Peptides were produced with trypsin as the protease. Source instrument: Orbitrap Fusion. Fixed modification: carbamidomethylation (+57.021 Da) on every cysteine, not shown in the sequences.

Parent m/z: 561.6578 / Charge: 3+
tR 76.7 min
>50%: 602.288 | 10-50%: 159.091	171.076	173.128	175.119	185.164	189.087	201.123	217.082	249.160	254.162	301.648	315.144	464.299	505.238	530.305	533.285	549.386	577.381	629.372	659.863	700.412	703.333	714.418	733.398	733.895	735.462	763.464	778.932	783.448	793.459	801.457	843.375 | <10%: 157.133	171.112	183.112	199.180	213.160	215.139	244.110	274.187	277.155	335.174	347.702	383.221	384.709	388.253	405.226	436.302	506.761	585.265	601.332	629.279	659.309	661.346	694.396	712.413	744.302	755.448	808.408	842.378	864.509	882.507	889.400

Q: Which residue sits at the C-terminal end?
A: Arginine, symbol R.

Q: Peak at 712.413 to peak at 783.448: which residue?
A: The separation is 71.035, consistent with alanine (A) at residue mass 71.037.

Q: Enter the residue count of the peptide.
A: 17 residues.

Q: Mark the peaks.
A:
ion	m/z
y1	175.12
y2	274.19
y5	530.31
y6	629.37
y7	700.41
y8	801.46
b7	712.41
b8	783.45
b9	882.51
b7-H2O	694.40
b7-H2O 2+	347.70
b8-H2O 2+	383.22
b9-H2O	864.51
a8	755.45

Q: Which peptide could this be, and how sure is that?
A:
1) RVIGQGTAVTAVANAVR - 0.99
Likely co-fragmented peptide: TDPRPILWTPSNER (3+), giving b2 217.08, y4 505.24, y5 602.29, y6 703.33, b7 793.46